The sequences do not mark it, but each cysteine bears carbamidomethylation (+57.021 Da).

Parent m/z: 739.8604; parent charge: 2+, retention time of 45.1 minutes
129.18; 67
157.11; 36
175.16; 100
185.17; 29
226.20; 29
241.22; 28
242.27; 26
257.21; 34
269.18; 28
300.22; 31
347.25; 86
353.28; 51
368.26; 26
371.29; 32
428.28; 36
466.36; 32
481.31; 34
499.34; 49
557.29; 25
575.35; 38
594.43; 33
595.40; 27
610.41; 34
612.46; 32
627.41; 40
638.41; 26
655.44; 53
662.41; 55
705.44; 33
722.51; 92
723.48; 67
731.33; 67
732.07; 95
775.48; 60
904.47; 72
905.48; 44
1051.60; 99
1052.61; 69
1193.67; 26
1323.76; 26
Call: PSDKFEISIDGDR (prob. 0.99)
Calculated mass: 1477.7049 Da; Precursor mass error: +0.9 ppm; Explained intensity: 42%; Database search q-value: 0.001; Protein match: Titin (TTN, Q8WZ42); Residues: 9626-9638; Stretches of unproven order: P1-S2, S8-D10, G11-D12
Fragment assignments:
129.18; 67 (?)
157.11; 36 (a(2) or y(1)-H2O)
175.16; 100 (y(1))
185.17; 29 (b(2))
226.20; 29 (?)
241.22; 28 (?)
242.27; 26 (?)
257.21; 34 (?)
269.18; 28 (?)
300.22; 31 (b(3))
347.25; 86 (y(3))
353.28; 51 (?)
368.26; 26 (?)
371.29; 32 (?)
428.28; 36 (b(4))
466.36; 32 (?)
481.31; 34 (?)
499.34; 49 (?)
557.29; 25 (b(5)-H2O or y(5)-H2O)
575.35; 38 (y(5) or b(5))
594.43; 33 (?)
595.40; 27 (?)
610.41; 34 (?)
612.46; 32 (?)
627.41; 40 (?)
638.41; 26 (?)
655.44; 53 (?)
662.41; 55 (y(6))
705.44; 33 (?)
722.51; 92 (?)
723.48; 67 (?)
731.33; 67 (?)
732.07; 95 (?)
775.48; 60 (y(7))
904.47; 72 (y(8))
905.48; 44 (y(8) isotope)
1051.60; 99 (y(9))
1052.61; 69 (y(9) isotope)
1193.67; 26 (?)
1323.76; 26 (?)

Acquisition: The sample derives from Homo sapiens. Proteolysis was carried out with trypsin. Acquired on Orbitrap Fusion Lumos with HCD. The fragment scans are low resolution (about ±0.5 m/z).